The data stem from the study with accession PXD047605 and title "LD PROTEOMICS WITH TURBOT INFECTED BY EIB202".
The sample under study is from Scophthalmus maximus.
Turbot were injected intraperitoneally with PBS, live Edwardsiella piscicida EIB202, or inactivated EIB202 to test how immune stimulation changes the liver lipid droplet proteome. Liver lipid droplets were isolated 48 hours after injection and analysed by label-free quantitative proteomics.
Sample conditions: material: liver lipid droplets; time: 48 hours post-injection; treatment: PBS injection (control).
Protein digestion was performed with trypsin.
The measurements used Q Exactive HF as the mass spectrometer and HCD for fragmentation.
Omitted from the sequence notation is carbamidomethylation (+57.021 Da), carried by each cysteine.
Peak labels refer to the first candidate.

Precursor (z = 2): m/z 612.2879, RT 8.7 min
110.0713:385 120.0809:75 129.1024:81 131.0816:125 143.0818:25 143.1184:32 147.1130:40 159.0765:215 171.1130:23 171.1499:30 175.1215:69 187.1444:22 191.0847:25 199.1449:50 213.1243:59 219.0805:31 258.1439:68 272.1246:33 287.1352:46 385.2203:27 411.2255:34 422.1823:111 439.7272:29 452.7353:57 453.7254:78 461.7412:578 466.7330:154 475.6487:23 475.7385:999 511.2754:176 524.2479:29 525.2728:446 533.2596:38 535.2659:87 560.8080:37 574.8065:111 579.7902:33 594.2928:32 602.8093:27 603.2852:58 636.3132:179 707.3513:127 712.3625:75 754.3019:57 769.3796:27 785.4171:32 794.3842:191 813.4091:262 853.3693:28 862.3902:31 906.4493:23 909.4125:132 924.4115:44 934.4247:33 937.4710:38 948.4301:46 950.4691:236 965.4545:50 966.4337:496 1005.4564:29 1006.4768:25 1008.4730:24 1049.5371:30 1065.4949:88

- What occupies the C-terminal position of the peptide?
  Arginine, i.e. R.

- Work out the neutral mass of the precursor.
  In daltons, 1222.561, from (m/z − 1.00728) × 2.

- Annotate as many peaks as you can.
  y1 +R	175.1215
y3 +SC	422.1823
y4 +I	535.2659
y5 +T	636.3132
y6 +A	707.3513
y7 +S	794.3842
y8 +N[+0.9840]	909.4125
y9 +G	966.4337
y10 +V	1065.4949
y10(2+)	533.2596
b2 +SA	159.0765
b3 +V	258.1439
y9-H2O	948.4301
y10-H2O(2+)	524.2479
a2	131.0816
precursor-H2O(2+)	603.2852
int. VGN[+0.9840]	272.1246

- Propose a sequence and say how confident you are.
  1. SAVGN[+0.9840]SATISCR, probability 99%